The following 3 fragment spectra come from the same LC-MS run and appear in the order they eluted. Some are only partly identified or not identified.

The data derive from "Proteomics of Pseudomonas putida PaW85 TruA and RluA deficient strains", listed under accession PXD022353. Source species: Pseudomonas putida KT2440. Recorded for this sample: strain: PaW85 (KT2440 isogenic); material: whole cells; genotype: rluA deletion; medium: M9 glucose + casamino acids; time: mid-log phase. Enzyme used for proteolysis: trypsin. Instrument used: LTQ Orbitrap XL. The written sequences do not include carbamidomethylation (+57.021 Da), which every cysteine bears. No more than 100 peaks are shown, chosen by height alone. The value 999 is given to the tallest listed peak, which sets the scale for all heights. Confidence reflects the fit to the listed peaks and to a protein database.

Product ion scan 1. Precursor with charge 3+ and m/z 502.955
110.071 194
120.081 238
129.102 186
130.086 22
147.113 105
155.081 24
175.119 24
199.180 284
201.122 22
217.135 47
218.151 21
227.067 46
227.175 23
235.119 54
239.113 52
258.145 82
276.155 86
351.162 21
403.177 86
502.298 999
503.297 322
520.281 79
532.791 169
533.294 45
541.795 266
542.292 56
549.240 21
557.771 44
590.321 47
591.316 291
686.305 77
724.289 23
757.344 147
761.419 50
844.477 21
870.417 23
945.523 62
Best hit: LLTPHTLEVQVEK
Confidence: 0.75
Alternatives: LITPHTLEVQVEK, 0.25
The sequence fits with Ile and with Leu.
Identified fragments, taking the likeliest candidate: 147.11 y1 +K | 276.16 y2 +E | 844.48 y7 | 945.52 y8 +T | 541.80 y9++ +H | 590.32 y10++ +P | 227.18 b2 +LL | 129.10 y1-H2O | 130.09 y1-NH3 | 258.15 y2-H2O | 532.79 y9-H2O++ | 199.18 a2 | 235.12 internal PH | 239.11 internal HT | 110.07 imm H | 533.29 y9-H2O++ isotope | 542.29 y9++ isotope

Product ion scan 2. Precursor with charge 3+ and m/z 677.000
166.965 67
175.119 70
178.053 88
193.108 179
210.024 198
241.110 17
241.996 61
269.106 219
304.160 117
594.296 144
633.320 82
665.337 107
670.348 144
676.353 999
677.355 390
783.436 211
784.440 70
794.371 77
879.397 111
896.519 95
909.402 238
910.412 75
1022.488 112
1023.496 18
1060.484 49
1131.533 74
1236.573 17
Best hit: HMPDKAIDVIDEAGAYQR
Confidence: 0.90
Identified fragments: 175.12 y1 +R | 594.30 y5 | 665.34 y6 +A | 794.37 y7 +E | 909.40 y8 +D | 1022.49 y9 +I | 1236.57 y11 +DV | 269.11 b2 +HM | 241.11 a2 | 910.41 y8 isotope | 1023.50 y9 isotope

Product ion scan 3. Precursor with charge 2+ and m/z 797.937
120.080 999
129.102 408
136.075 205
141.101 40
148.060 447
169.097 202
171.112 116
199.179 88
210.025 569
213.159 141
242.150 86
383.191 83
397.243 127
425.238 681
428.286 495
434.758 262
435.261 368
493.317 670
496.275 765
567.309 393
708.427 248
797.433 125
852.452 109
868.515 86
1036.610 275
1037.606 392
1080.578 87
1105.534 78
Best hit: [Gln->pyro-Glu]-QTVIAALDGLLQLGAE
Confidence: 0.90
Identified fragments: 148.06 y1 +E | 425.24 b4 | 496.28 b5 +A | 567.31 b6 +A | 852.45 b9 +LDG | 397.24 a4 | 242.15 internal LGA